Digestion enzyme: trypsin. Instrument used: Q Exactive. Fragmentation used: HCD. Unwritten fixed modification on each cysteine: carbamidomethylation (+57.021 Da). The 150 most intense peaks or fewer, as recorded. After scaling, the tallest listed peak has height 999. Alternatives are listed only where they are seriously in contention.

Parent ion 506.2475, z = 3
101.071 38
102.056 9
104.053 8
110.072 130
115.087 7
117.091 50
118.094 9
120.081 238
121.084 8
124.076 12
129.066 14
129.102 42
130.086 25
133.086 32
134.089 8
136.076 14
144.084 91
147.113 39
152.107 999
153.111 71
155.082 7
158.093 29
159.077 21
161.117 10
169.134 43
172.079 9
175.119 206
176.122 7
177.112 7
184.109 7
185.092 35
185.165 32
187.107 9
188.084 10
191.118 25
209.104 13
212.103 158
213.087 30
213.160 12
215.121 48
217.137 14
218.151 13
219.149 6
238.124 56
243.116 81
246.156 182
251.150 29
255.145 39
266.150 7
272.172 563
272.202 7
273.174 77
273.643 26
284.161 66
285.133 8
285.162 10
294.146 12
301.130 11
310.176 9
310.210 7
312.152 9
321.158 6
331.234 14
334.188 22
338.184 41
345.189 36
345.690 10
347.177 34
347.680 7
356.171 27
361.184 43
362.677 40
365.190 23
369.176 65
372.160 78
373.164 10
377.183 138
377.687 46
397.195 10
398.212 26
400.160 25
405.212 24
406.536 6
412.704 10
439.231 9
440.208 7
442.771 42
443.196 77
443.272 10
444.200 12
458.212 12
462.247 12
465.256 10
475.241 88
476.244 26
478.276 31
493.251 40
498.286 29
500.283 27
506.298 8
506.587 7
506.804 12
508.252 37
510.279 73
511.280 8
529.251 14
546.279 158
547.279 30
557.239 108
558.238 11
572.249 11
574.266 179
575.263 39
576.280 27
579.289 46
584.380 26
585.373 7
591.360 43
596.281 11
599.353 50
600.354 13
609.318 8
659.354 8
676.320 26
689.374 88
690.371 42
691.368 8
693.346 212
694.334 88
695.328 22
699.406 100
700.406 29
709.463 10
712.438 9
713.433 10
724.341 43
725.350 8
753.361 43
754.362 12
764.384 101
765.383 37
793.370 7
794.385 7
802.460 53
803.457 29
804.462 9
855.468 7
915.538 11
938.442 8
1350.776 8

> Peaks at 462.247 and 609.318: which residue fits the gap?
Difference 147.071, in line with phenylalanine (F) (residue mass 147.068).

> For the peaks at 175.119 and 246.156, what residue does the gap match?
gap=71.037; residue=alanine (A); residue mass=71.037

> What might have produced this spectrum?
GAK(cr)HFDVDAFDAR [probable]

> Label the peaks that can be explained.
101.071 a(2), 110.072 immonium H, 120.081 immonium F, 121.084 immonium F isotope, 129.066 b(2), 158.093 y(1)-17, 175.119 y(1), 176.122 y(1) isotope, 246.156 y(2), 361.184 y(3), 362.677 b(6)^2, 397.195 y(7)^2, 462.247 b(4), 508.252 y(4), 579.289 y(5), 609.318 b(5), 724.341 b(6), 725.350 b(6) isotope, 938.442 b(8)

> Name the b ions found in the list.
b2, b4, b5, b6 and b8.

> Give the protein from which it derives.
Peptidase T (pepT, P65804), residues 178 to 190.

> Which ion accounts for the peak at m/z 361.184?
m/z 361.184 is assigned as y(3), that is, the last 3 residues (DAR), charge 1+.

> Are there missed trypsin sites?
There are none.